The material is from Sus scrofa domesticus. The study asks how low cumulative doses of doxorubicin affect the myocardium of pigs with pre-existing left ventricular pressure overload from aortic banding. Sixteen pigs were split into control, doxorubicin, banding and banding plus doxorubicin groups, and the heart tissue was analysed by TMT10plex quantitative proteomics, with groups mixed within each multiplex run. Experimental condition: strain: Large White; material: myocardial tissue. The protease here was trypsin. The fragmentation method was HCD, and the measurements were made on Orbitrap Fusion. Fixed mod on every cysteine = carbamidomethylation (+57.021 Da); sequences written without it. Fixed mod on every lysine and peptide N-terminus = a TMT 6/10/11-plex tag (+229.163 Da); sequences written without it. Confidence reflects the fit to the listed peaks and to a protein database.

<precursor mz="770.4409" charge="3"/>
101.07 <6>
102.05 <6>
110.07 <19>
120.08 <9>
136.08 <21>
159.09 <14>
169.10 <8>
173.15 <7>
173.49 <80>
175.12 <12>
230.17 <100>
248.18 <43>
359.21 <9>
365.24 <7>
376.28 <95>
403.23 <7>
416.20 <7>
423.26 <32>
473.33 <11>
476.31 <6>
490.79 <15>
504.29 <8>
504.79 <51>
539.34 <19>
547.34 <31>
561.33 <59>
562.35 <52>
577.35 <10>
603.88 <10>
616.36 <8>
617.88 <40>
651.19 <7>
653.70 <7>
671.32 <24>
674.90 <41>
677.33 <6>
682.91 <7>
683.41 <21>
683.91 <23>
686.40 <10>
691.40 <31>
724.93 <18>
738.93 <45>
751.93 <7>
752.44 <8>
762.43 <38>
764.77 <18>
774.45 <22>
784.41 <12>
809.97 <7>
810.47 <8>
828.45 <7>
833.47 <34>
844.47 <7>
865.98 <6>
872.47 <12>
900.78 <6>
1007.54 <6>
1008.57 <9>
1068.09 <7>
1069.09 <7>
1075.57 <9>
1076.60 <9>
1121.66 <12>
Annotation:
immonium Q 101.07
immonium E 102.05
immonium Y 136.08
immonium W 159.09
whole tag 230.17
b1 359.21
y1 376.28
b3²⁺ 423.26
b4²⁺ 504.79
b5²⁺ 561.33
y2 562.35
b6²⁺ 617.88
b7²⁺ 674.90
y3 691.40
b8²⁺ 738.93
y4 762.43
p-NH3³⁺ 764.77
b9²⁺ 774.45
b10²⁺ 809.97
b10²⁺+i 810.47
y5 833.47
b11-NH3²⁺ 865.98
b4 1008.57
y7 1075.57
b5 1121.66
Assignment: EKEYLLNQAAEWK
Match confidence: 99%
Monoisotopic mass: 2308.3036 Da
Precursor error: -1.2 ppm
Bonds covered: 11 of 12
Neutral mass: 2308.301 Da
Order taken from the database: K2-E3
Apparently also in the isolation window: NPDDITQEEYGEFYK/3 at m/z 769.38, with y2 539.34, b4 671.32, y3 686.40, b5 784.41, y5 872.47